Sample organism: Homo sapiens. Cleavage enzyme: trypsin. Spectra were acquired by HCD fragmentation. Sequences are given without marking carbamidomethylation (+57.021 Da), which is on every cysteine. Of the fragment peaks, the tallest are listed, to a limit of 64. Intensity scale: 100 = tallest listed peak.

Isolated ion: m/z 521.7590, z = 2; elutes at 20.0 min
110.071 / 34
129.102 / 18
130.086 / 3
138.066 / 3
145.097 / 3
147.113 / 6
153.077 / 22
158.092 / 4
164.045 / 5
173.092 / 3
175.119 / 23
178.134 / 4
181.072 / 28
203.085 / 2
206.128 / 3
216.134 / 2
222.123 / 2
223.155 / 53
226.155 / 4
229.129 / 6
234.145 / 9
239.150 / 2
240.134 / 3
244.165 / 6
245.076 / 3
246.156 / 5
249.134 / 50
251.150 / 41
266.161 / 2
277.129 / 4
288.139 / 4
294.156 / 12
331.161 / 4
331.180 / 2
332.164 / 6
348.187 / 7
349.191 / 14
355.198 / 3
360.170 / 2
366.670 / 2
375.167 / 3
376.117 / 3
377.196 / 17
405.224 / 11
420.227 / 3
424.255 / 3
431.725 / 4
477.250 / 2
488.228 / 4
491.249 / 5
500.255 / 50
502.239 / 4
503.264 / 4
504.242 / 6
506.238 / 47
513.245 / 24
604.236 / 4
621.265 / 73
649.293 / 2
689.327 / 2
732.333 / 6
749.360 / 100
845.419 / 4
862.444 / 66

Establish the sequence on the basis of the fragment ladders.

From precursor m/z 521.7590 and charge 2+, the neutral mass comes to 1041.503 Da.

y series from the C-terminal end, starting value H2O + H+ (19.018):
y1 175.119: +156.101 = R
y2 246.156: +71.037 = A
y3 377.196: +131.040 = M
y4 506.238: +129.042 = E
y5 621.265: +115.027 = D
y6 749.360: +128.095 = K
y7 862.444: +113.084 = L/I
From the last y ion to the intact peptide (MH+): 180.07 = H with the terminal +43.01

b series, read from the N-terminus, starting from a proton (1.007):
b1 181.072: +180.065 = H with the terminal +43.01
b2 294.156: +113.084 = L/I

For the matched peptide, (carb)-HLKDEMAR, the calculated mass is 1041.503 Da. The ladders do not distinguish L from I.

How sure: 99%
Explained peaks: 110.071 imm(H) | 153.077 a1+ | 158.092 y1-NH3+ | 175.119 y1+ | 181.072 b1+ | 203.085 internal-MA | 229.129 y2-NH3+ | 245.076 internal-DE | 246.156 y2+ | 266.161 a2+ | 294.156 b2+ | 360.170 y3-NH3+ | 366.670 y6-NH3++ | 376.117 internal-DEM | 377.196 y3+ | 405.224 b3-NH3+ | 431.725 y7++ | 488.228 y4-H2O+ | 506.238 y4+ | 513.245 p-NH3++ | 604.236 y5-NH3+ | 621.265 y5+ | 649.293 b5-NH3+ | 732.333 y6-NH3+ | 749.360 y6+ | 845.419 y7-NH3+ | 862.444 y7+